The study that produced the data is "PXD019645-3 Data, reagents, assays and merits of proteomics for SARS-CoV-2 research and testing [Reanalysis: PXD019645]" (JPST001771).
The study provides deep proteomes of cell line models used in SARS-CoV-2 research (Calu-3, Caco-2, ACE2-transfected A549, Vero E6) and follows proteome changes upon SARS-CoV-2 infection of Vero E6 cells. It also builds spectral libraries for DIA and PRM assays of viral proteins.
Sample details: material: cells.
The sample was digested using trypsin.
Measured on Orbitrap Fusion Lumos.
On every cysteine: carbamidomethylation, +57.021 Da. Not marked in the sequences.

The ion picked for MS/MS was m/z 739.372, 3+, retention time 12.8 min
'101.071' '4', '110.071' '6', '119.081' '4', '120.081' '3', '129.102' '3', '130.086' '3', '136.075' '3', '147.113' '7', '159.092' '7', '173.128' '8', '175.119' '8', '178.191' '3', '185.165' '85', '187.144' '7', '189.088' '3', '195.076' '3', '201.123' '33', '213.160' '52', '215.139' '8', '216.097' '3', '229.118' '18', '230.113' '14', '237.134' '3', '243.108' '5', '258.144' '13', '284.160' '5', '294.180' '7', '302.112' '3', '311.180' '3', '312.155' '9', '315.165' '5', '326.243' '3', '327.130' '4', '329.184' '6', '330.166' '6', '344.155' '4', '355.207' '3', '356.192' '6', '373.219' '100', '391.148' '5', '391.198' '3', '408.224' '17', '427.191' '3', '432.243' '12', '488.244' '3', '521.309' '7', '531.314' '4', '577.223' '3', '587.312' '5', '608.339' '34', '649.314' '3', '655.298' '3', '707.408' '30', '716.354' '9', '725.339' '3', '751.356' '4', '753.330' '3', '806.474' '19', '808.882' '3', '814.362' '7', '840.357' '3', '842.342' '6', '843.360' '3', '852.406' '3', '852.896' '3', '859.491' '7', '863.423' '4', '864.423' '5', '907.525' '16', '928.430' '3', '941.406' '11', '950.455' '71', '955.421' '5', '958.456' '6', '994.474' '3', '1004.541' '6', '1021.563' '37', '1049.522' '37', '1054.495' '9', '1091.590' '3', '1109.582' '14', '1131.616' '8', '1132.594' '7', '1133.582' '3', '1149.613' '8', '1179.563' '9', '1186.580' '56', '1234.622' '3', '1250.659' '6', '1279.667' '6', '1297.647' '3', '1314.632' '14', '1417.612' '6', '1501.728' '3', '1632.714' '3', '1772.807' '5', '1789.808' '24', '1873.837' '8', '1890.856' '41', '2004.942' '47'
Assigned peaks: 175.119 = y1, 373.219 = y3, 488.244 = y4, 587.312 = y5, 716.354 = y6, 863.423 = y7, 950.455 = y8, 1049.522 = y9, 1186.580 = y10, 1314.632 = y11, 1789.808 = y15, 1890.856 = y16, 213.160 = b2, 326.243 = b3, 355.207 = y3-18, 356.192 = y3-17, 649.314 = y11-17^2, 1873.837 = y16-17, 185.165 = a2, 187.144 = internal IT-28, 189.088 = internal TS, 201.123 = internal EV-28, 215.139 = internal IT, 229.118 = internal EV, 237.134 = internal HV, 302.112 = internal DW, 312.155 = internal VDP, 391.148 = internal TSSD, 101.071 = imm Q, 110.071 = imm H, 120.081 = imm F, 159.092 = imm W, 864.423 = y7 isotope
Ranked matches:
#1 IVITSSDWQHVSFEVDPTR [confident, 99%]
PTMs: none | Molecular formula: C99H150N26O32 | Matched intensity: 56% | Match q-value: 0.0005 | Order not fixed by the main ion series: I1-V2, S5-W8, P17-T18